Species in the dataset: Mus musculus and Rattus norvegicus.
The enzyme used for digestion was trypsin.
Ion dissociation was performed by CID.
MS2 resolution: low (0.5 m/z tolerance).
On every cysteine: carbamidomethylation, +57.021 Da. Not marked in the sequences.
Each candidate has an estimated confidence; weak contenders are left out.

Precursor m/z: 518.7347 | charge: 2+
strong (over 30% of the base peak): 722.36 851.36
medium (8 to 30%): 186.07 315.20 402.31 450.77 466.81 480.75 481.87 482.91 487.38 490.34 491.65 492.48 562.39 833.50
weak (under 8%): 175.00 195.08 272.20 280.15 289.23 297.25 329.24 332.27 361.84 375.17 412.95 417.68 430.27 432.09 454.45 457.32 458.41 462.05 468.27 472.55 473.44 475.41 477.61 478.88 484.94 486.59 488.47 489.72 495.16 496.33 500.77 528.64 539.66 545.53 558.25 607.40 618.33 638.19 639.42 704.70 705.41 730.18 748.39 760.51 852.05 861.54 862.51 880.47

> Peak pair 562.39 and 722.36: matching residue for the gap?
Measured gap 159.97 versus residue mass 160.03: a match to cysteine (C) with carbamidomethylation.

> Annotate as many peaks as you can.
y2 +NR = 289.23, y3 +I = 402.31, y4 +C = 562.39, y5 +C = 722.36, y6 +E = 851.36, y7++ +K = 490.34, b2 +GK = 186.07, b3 +E = 315.20, b6 +CCI = 748.39, b7 +N = 862.51, y2-NH3 = 272.20, y5-NH3 = 705.41, b3-H2O = 297.25, b4-H2O = 457.32, b5-NH3 = 618.33

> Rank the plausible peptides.
GKECCINR - 0.99

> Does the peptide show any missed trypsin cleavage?
1 found, after K2.